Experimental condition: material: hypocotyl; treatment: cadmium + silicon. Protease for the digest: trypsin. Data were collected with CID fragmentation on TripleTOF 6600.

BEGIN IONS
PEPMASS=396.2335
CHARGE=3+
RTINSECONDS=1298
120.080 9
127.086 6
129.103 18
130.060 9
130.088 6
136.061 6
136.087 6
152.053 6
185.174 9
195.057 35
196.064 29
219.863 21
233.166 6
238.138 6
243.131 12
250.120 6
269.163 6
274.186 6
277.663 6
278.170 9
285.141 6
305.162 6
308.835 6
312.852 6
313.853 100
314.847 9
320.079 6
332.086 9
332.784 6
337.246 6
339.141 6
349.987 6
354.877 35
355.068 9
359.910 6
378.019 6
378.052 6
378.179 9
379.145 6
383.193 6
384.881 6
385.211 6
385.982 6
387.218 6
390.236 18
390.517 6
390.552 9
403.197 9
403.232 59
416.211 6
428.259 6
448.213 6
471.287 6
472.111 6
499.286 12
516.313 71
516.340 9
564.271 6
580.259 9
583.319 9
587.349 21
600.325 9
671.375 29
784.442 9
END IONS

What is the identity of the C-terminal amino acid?
It is arginine (R).

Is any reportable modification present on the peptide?
No, none.

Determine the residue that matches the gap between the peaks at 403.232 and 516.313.
With a residue mass of 113.084, leucine or isoleucine (L/I) matches the gap of 113.081.

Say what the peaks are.
274.186 (y2 +VR); 403.232 (y3 +E); 516.313 (y4 +L); 587.349 (y5 +A); 428.259 (b4); 499.286 (b5 +A); 600.325 (b6 +T); 671.375 (b7 +A); 784.442 (b8 +L); 583.319 (b6-NH3); 390.552 (precursor-NH3+++)

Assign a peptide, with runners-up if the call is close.
KIGEATALEVR (very high)

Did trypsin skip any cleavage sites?
1, on the C-terminal side of K1.